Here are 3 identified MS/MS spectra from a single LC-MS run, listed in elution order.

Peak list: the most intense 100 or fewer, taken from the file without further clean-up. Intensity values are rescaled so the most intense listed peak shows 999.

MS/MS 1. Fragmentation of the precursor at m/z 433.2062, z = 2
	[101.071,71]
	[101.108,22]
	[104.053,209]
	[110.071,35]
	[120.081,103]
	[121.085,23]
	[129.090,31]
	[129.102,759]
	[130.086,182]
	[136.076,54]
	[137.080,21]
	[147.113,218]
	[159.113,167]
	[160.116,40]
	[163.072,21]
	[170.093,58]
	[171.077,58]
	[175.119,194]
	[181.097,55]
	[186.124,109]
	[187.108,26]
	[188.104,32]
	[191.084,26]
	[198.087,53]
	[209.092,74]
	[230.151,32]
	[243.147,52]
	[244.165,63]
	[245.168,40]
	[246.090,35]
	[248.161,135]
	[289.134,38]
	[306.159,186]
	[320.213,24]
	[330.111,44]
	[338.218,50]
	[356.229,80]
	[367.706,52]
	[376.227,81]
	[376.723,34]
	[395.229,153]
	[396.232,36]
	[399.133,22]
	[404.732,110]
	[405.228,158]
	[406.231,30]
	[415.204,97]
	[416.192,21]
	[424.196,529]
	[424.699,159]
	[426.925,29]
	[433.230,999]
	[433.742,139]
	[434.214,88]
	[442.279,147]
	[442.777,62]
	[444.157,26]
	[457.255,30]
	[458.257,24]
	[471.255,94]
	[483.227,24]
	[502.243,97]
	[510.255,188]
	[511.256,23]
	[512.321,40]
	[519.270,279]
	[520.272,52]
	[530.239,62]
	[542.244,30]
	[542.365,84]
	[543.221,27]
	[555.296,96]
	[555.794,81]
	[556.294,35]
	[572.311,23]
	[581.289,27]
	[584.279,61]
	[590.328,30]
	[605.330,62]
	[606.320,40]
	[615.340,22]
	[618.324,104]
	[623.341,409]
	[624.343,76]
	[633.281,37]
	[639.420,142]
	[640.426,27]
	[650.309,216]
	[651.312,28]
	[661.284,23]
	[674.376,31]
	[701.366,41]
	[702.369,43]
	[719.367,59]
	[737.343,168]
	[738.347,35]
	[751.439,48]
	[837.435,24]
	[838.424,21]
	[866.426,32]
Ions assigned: y1 = 175.12 | y2 = 306.16 | y3 = 405.23 | y4 = 519.27 | y5 = 650.31 | y6 = 737.34 | y2-NH3 = 289.13 | y4-NH3 = 502.24 | y5-NH3 = 633.28 | b2-H2O = 198.09 | b3-NH3 = 330.11 | b4-NH3 = 444.16 | b5-H2O = 542.24 | b5-NH3 = 543.22 | a1 = 101.07 | a2 = 188.10 | prec-H2O(2+) = 424.20 | M immonium = 104.05 | y3 M+1 = 406.23 | prec-H2O(2+) M+1 = 424.70 | y4 M+1 = 520.27 | y5 M+1 = 651.31 | y6 M+1 = 738.35
What it could be:
* QSMNVMR (prob. 99%)
Likely interfering peptide: GGKLDFTK (2+), giving y1 = 147.11 | b3 = 243.15 | y2 = 248.16 | b4 = 356.23 | y3 = 395.23 | b5 = 471.26 | y4 = 510.26 | b6 = 618.32 | y5 = 623.34 | b7 = 719.37 | y6 = 751.44

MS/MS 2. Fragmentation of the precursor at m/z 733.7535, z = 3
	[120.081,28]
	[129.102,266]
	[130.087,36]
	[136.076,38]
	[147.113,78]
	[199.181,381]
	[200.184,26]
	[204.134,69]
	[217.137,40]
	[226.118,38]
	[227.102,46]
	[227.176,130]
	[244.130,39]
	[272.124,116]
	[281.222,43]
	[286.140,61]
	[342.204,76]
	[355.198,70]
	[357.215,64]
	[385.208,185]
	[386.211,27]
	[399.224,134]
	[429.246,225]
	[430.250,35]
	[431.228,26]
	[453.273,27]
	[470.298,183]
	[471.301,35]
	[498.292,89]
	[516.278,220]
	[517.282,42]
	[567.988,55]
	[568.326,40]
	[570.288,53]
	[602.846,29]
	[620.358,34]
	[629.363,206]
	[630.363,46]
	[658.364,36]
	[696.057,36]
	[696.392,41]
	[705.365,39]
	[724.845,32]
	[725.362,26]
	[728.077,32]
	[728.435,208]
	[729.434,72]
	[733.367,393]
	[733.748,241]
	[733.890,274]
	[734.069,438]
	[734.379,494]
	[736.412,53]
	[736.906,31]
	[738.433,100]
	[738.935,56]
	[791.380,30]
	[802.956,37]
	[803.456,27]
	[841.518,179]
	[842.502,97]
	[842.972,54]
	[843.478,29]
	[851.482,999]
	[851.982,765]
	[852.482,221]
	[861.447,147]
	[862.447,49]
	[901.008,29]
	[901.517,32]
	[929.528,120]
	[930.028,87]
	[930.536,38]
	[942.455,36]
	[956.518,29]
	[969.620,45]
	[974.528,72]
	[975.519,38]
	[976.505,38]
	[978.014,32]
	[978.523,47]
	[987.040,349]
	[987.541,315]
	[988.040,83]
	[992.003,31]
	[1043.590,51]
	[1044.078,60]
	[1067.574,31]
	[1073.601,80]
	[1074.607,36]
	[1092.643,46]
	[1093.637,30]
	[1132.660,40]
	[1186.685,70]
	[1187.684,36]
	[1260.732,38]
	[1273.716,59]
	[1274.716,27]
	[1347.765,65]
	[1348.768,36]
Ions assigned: y1 = 147.11 | y2 = 204.13 | y4 = 429.25 | y5 = 516.28 | y6 = 629.36 | y7 = 728.44 | y8 = 841.52 | y12 = 1260.73 | y13 = 1347.77 | y14(2+) = 738.43 | y15(2+) = 802.96 | y16(2+) = 851.48 | y17(2+) = 901.01 | y18(2+) = 929.53 | y19(2+) = 987.04 | y19(3+) = 658.36 | y20(2+) = 1043.59 | y20(3+) = 696.06 | b2 = 227.18 | b3 = 342.20 | b4 = 399.22 | b5 = 498.29 | b11 = 1067.57 | b14(2+) = 736.41 | y1-H2O = 129.10 | y1-NH3 = 130.09 | y11-NH3 = 1186.69 | y16-NH3(2+) = 842.97 | b10-H2O = 978.52 | a2 = 199.18 | a5 = 470.30 | prec-NH3(3+) = 728.08 | prec(3+) = 733.75 | PQ internal = 226.12 | PE internal = 227.10 | DGV internal = 272.12 | LDG internal = 286.14 | PEK internal = 355.20 | LDGV internal = 385.21 | PEKSGA internal = 570.29 | Y immonium = 136.08 | a2 M+1 = 200.18 | LDGV internal M+1 = 386.21 | y4 M+1 = 430.25 | a5 M+1 = 471.30 | y5 M+1 = 517.28 | y6 M+1 = 630.36 | y20(3+) M+1 = 696.39 | y7 M+1 = 729.43 | y14(2+) M+1 = 738.94 | y15(2+) M+1 = 803.46 | y16-NH3(2+) M+1 = 843.48 | y16(2+) M+1 = 851.98 | y16(2+) M+2 = 852.48 | y17(2+) M+1 = 901.52 | y18(2+) M+1 = 930.03 | y18(2+) M+2 = 930.54 | y19(2+) M+1 = 987.54 | y19(2+) M+2 = 988.04 | y11-NH3 M+1 = 1187.68 | y13 M+1 = 1348.77
What it could be:
* LLDGVPEKSGAYKLVISPQGK (prob. 99%)

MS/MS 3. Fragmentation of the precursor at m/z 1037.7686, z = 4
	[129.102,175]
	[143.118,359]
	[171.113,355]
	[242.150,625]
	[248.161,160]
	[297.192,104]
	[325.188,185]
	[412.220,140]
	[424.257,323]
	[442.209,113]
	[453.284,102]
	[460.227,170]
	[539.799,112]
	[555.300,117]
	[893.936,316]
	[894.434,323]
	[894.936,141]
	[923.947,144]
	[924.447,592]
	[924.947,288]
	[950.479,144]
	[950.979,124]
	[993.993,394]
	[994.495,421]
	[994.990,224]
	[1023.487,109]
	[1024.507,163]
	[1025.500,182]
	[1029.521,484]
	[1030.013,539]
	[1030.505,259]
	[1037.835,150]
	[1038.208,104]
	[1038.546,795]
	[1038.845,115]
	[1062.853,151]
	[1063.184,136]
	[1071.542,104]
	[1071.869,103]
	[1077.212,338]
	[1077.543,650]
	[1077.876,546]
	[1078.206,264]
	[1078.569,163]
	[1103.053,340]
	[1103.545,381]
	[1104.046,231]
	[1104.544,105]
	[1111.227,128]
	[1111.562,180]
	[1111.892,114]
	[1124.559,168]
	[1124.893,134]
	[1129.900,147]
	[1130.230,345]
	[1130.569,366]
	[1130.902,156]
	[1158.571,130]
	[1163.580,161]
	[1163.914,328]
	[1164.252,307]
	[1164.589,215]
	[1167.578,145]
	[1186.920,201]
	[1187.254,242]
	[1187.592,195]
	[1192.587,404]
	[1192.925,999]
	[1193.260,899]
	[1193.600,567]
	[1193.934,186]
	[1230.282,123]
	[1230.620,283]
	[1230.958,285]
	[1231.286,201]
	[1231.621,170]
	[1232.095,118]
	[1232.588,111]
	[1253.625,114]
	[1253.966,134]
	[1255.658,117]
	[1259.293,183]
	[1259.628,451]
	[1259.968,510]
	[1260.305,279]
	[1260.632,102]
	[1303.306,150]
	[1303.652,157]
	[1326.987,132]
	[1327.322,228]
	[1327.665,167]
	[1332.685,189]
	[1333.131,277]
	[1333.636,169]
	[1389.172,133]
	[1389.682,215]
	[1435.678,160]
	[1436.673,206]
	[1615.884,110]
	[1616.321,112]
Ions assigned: y2 = 248.16 | y9(2+) = 539.80 | y16(2+) = 893.94 | y17(2+) = 950.48 | y18(2+) = 993.99 | y19(2+) = 1029.52 | y20(2+) = 1103.05 | y25(2+) = 1389.17 | y29(3+) = 1077.21 | y31(3+) = 1129.90 | y32(3+) = 1163.58 | y33(3+) = 1192.59 | y34(3+) = 1230.28 | y35(3+) = 1259.29 | b2 = 171.11 | b3 = 242.15 | b5 = 460.23 | y1-H2O = 129.10 | b5-H2O = 442.21 | b6-H2O = 555.30 | a2 = 143.12 | PLN internal = 325.19 | PLNK internal = 453.28 | y16(2+) M+1 = 894.43 | y16(2+) M+2 = 894.94 | y17(2+) M+1 = 950.98 | y18(2+) M+1 = 994.50 | y18(2+) M+2 = 994.99 | y29(3+) M+1 = 1077.54 | y29(3+) M+2 = 1077.88 | y29(3+) M+3 = 1078.21 | y20(2+) M+1 = 1103.55 | y20(2+) M+2 = 1104.05 | y20(2+) M+3 = 1104.54 | y31(3+) M+1 = 1130.23 | y31(3+) M+2 = 1130.57 | y31(3+) M+3 = 1130.90 | y32(3+) M+1 = 1163.91 | y32(3+) M+2 = 1164.25 | y32(3+) M+3 = 1164.59 | y33(3+) M+1 = 1192.93 | y33(3+) M+2 = 1193.26 | y33(3+) M+3 = 1193.60 | y34(3+) M+1 = 1230.62 | y34(3+) M+2 = 1230.96 | y34(3+) M+3 = 1231.29 | y35(3+) M+1 = 1259.63 | y35(3+) M+2 = 1259.97 | y35(3+) M+3 = 1260.31 | y25(2+) M+1 = 1389.68
What it could be:
* AVAMSISTGTPLNKLSDEQFASISNAYGTDARDVFELTK (prob. 99%)

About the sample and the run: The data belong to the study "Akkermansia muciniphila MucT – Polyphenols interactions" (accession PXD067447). The analysed material came from Akkermansia muciniphila ATCC BAA-835. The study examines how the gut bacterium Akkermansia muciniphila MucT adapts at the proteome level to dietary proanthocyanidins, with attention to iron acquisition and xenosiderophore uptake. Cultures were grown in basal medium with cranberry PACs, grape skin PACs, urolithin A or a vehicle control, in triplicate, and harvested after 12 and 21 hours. Sample conditions: strain: MucT (ATCC BAA-835); material: cells; medium: basal medium; treatment: vehicle control; time: 21 h. Proteolysis was carried out with trypsin. Acquired on Orbitrap Exploris 480 with HCD.